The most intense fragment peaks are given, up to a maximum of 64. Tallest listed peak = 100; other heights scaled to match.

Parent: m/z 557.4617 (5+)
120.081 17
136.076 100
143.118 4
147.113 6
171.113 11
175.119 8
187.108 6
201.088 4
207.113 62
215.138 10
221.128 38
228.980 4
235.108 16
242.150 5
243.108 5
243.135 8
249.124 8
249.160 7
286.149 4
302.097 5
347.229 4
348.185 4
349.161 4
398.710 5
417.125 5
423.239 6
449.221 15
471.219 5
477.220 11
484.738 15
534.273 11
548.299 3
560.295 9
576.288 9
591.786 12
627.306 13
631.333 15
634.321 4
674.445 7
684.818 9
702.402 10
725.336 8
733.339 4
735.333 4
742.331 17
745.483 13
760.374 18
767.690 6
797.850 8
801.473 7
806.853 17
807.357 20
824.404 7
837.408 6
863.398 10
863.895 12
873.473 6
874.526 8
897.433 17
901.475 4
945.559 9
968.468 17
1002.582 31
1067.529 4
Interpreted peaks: 175.119 -> y1 +R, 423.239 -> y3 +TF, 560.295 -> y4 +H, 631.333 -> y5 +A, 760.374 -> y6 +E, 897.433 -> y7 +H, 449.221 -> y7^2+, 968.468 -> y8 +A, 484.738 -> y8^2+, 1067.529 -> y9 +V, 534.273 -> y9^2+, 591.786 -> y10^2+ +D, 627.306 -> y11^2+ +A, 684.818 -> y12^2+ +D, 742.331 -> y13^2+ +D, 806.853 -> y14^2+ +E, 863.398 -> y15^2+ +L, 767.690 -> y20^3+, 235.108 -> b2 +AY, 797.850 -> y14-H2O^2+, 471.219 -> b8-H2O^2+, 207.113 -> a2, 143.118 -> internal-VA-CO, 171.113 -> internal-VA, 201.088 -> internal-EA, 215.138 -> internal-LE-CO, 221.128 -> internal-TF-CO, 243.108 -> internal-NQ, 243.135 -> internal-LE, 249.124 -> internal-TF, 302.097 -> internal-DDA, 349.161 -> internal-PHN, 417.125 -> internal-DDAD, 477.220 -> internal-PHNQ, 576.288 -> internal-PHNQV, 120.081 -> imm(F), 136.076 -> imm(Y), 807.357 -> y14^2+ 13C, 863.895 -> y15^2+ 13C
Putative peptide: AYTFPHNQVLEDDADVAHEAHTFR
Est. probability: 99%
Calculated mass: 2782.2736 Da
Explained intensity: 77%
Cleavages seen: 16 of 23

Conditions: Experimental condition: organism: Metallosphaera javensis; material: whole cells; treatment: none (host monoculture). Proteins were cut into peptides with trypsin. Run on Orbitrap Exploris 480, fragmented with HCD.